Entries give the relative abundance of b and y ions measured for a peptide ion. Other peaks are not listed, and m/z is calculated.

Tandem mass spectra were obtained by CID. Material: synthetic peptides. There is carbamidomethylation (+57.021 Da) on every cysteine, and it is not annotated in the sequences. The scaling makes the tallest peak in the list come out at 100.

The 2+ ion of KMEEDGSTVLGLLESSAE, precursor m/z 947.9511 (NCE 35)
m/z 306.130 | i 2 | annotation y3; m/z 389.185 | i 2 | annotation b3; m/z 393.162 | i 10 | annotation y4; m/z 489.216 | i 1 | annotation b9^2; m/z 518.228 | i 3 | annotation b4; m/z 522.204 | i 15 | annotation y5;
m/z 574.269 | i 1 | annotation b11^2; m/z 633.255 | i 13 | annotation b5; m/z 635.288 | i 38 | annotation y6; m/z 687.353 | i 3 | annotation b13^2; m/z 690.276 | i 4 | annotation b6; m/z 748.372 | i 8 | annotation y7;
m/z 751.874 | i 11 | annotation b14^2; m/z 777.308 | i 13 | annotation b7; m/z 795.390 | i 10 | annotation b15^2; m/z 805.394 | i 49 | annotation y8; m/z 838.906 | i 8 | annotation b16^2; m/z 874.425 | i 23 | annotation b17^2;
m/z 878.356 | i 20 | annotation b8; m/z 918.478 | i 83 | annotation y9; m/z 977.424 | i 83 | annotation b9; m/z 1017.546 | i 13 | annotation y10; m/z 1090.509 | i 100 | annotation b10; m/z 1118.594 | i 8 | annotation y11;
m/z 1147.530 | i 12 | annotation b11; m/z 1205.626 | i 2 | annotation y12; m/z 1260.614 | i 85 | annotation b12; m/z 1262.647 | i 12 | annotation y13; m/z 1373.698 | i 48 | annotation b13; m/z 1377.674 | i 3 | annotation y14;
m/z 1502.741 | i 34 | annotation b14; m/z 1506.717 | i 5 | annotation y15; m/z 1589.773 | i 7 | annotation b15; m/z 1635.760 | i 3 | annotation y16; m/z 1676.805 | i 2 | annotation b16; m/z 1747.842 | i 1 | annotation b17;
m/z 1766.800 | i 1 | annotation y17

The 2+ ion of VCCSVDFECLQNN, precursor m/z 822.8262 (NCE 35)
m/z 247.104 | i 1 | annotation y2; m/z 260.106 | i 2 | annotation b2; m/z 375.162 | i 13 | annotation y3; m/z 420.137 | i 4 | annotation b3; m/z 488.246 | i 21 | annotation y4; m/z 507.169 | i 8 | annotation b4;
m/z 606.237 | i 51 | annotation b5; m/z 648.277 | i 79 | annotation y5; m/z 721.264 | i 23 | annotation b6; m/z 777.320 | i 84 | annotation y6; m/z 868.333 | i 53 | annotation b7; m/z 924.388 | i 28 | annotation y7;
m/z 997.375 | i 70 | annotation b8; m/z 1039.415 | i 100 | annotation y8; m/z 1157.406 | i 21 | annotation b9; m/z 1225.515 | i 9 | annotation y10; m/z 1270.490 | i 28 | annotation b10; m/z 1385.546 | i 2 | annotation y11;
m/z 1398.549 | i 31 | annotation b11

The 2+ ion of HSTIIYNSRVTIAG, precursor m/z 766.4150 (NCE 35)
m/z 225.098 | i 7 | annotation b2; m/z 260.160 | i 2 | annotation y3; m/z 326.146 | i 2 | annotation b3; m/z 352.208 | i 1 | annotation y7^2; m/z 361.208 | i 1 | annotation y4; m/z 409.230 | i 1 | annotation y8^2;
m/z 415.214 | i 1 | annotation b7^2; m/z 439.230 | i 8 | annotation b4; m/z 460.277 | i 1 | annotation y5; m/z 490.762 | i 1 | annotation y9^2; m/z 536.780 | i 4 | annotation b9^2; m/z 547.304 | i 2 | annotation y10^2;
m/z 552.314 | i 16 | annotation b5; m/z 586.315 | i 8 | annotation b10^2; m/z 616.378 | i 5 | annotation y6; m/z 636.838 | i 37 | annotation b11^2; m/z 654.370 | i 1 | annotation y12^2; m/z 693.380 | i 72 | annotation b12^2;
m/z 703.410 | i 10 | annotation y7; m/z 715.377 | i 13 | annotation b6; m/z 728.899 | i 100 | annotation b13^2; m/z 817.453 | i 19 | annotation y8; m/z 829.420 | i 4 | annotation b7; m/z 916.452 | i 2 | annotation b8;
m/z 980.516 | i 46 | annotation y9; m/z 1072.553 | i 4 | annotation b9; m/z 1093.600 | i 39 | annotation y10; m/z 1171.622 | i 6 | annotation b10; m/z 1206.684 | i 17 | annotation y11; m/z 1272.670 | i 3 | annotation b11;
m/z 1307.732 | i 35 | annotation y12; m/z 1385.754 | i 1 | annotation b12; m/z 1394.764 | i 13 | annotation y13